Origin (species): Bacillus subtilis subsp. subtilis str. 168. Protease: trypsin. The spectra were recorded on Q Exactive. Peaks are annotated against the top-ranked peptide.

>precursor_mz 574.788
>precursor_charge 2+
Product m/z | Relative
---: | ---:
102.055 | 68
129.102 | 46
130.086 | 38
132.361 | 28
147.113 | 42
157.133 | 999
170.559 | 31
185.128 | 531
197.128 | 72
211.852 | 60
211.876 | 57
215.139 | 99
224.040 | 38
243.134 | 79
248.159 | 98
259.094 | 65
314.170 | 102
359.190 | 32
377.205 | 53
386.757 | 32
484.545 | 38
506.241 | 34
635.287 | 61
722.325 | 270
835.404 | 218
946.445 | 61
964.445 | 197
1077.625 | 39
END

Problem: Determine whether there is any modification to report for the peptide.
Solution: No reportable modification.

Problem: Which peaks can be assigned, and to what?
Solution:
ion	m/z
y1 +K	147.11
y2 +T	248.16
y3 +E	377.21
y4 +E	506.24
y5 +E	635.29
y6 +S	722.33
y7 +L	835.40
y8 +E	964.45
b2 +AL	185.13
b3 +E	314.17
y1-H2O	129.10
y1-NH3	130.09
y3-H2O	359.19
a2	157.13
int LE-CO	215.14
int LE	243.13
int EE	259.09
imm(E)	102.06

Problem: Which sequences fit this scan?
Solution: ALELSEEETK
Estimated probability: 90%
Other candidates: AIELSEEETK (10%)

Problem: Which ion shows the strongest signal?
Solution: The peak at m/z 157.133 comes from a2, that is, the first 2 residues (AL), charge 1+, minus CO.

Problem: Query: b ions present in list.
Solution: b2 and b3.

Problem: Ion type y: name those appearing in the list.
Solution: y1, y2, y3, y4, y5, y6, y7 and y8.

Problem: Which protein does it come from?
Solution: Aminodeoxychorismate synthase component 1 (pabB, P28820), residues 459 to 468.